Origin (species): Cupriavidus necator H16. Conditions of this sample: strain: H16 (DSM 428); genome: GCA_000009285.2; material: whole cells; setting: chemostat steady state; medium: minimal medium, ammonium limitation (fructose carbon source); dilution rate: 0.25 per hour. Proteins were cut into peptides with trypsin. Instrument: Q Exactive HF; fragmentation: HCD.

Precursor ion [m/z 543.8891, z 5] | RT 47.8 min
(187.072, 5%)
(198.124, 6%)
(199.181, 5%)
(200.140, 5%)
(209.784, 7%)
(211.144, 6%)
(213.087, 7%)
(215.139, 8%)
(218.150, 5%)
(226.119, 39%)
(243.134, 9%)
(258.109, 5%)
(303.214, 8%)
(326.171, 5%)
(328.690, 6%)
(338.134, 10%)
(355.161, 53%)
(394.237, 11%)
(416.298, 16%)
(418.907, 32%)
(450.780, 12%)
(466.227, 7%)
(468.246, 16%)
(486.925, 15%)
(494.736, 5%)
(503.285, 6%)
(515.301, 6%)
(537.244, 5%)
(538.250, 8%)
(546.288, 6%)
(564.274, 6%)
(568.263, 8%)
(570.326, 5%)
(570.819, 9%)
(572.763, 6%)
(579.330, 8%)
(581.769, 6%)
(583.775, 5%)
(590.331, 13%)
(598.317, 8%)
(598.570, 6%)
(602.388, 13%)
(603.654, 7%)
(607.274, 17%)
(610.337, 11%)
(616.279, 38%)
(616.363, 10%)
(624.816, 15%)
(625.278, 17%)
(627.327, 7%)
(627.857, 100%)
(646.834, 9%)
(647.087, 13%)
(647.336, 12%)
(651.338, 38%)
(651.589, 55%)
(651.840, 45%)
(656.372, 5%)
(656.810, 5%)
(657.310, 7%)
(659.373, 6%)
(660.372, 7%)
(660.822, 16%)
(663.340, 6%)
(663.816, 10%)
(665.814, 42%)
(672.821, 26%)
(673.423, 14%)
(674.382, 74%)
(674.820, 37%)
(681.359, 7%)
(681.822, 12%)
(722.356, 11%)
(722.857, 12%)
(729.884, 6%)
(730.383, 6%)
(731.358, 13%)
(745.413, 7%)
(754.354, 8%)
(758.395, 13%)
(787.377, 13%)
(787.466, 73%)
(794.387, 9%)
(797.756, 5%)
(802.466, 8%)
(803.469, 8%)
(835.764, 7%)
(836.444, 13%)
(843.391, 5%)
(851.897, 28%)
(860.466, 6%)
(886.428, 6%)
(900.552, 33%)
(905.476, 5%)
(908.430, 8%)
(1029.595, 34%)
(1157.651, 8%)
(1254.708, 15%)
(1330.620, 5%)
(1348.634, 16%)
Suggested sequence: IPN(deam)THLVMHGSSSVPQELLEEIRK (confidence 95%)
Chemical formula: C118H195N33O38S
Share of listed intensity explained: 50%
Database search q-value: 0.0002
Species: Cupriavidus necator
Measured neutral mass: 2714.409 Da
Fragment assignments:
mz,ion
198.124,internal-PQ-CO
200.140,y3-NH3^2
211.144,b2
213.087,internal-PN(deam)
215.139,internal-EL-CO
226.119,internal-PQ
243.134,internal-EL
258.109,internal-QE
303.214,y2
326.171,b3
328.690,y5-H2O^2
355.161,internal-PQE
394.237,y6^2
416.298,y3
418.907,y10^3
450.780,y7^2
468.246,internal-PQEL
515.301,y8^2
564.274,b5
570.326,y9-H2O^2
570.819,y9-NH3^2
579.330,y9^2
603.654,y16^3
627.857,y10^2
647.336,y17^3
656.372,y5-H2O
672.821,b13-H2O^2
674.382,y5
681.822,b13^2
722.356,b14-H2O^2
722.857,b14-H2O^2 isotope
731.358,b14^2
787.466,y6
835.764,y22^3
836.444,y15^2
900.552,y7
908.430,b17^2
1029.595,y8
1157.651,y9
1254.708,y10